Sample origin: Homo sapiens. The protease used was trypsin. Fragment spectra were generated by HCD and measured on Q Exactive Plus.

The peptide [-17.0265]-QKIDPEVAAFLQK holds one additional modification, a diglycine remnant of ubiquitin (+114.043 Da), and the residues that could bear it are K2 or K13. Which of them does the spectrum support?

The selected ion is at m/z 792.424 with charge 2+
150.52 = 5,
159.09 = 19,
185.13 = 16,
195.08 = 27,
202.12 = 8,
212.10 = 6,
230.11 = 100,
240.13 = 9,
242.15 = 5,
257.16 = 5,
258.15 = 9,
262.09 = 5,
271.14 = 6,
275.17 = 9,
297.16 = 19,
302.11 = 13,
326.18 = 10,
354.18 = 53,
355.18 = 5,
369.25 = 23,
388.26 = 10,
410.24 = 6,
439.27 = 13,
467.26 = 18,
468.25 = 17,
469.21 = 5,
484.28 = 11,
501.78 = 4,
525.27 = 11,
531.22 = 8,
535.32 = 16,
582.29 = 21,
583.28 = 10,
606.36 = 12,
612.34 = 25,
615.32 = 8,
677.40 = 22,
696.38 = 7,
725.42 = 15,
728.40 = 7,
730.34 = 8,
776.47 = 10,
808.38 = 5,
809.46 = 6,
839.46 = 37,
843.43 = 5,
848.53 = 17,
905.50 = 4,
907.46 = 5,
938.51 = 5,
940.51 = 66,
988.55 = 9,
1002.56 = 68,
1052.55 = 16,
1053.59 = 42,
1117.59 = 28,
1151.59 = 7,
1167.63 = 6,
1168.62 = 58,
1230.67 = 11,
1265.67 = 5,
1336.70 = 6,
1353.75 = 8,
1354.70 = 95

K2 is the site: [-17.0265]-QK[+114.0429]IDPEVAAFLQK. The ion evidence from b2 at 354.18, y9 at 1002.56 and y10 at 1117.59 matches a modified K2 and not a modification on K13.

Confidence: secure, 99%
Fragment assignments: 242.15 -> internal VAA, 257.16 -> y2-H2O, 258.15 -> y2-NH3, 275.17 -> y2, 326.18 -> a2, 354.18 -> b2, 388.26 -> y3, 439.27 -> a3, 467.26 -> b3, 468.25 -> internal PEVAA, 501.78 -> y9²⁺, 525.27 -> b9²⁺, 535.32 -> y4, 582.29 -> b4, 606.36 -> y5, 615.32 -> internal PEVAAF, 677.40 -> y6, 728.40 -> y12-NH3²⁺, 776.47 -> y7, 808.38 -> b6, 905.50 -> y8, 907.46 -> b7, 1002.56 -> y9, 1117.59 -> y10, 1230.67 -> y11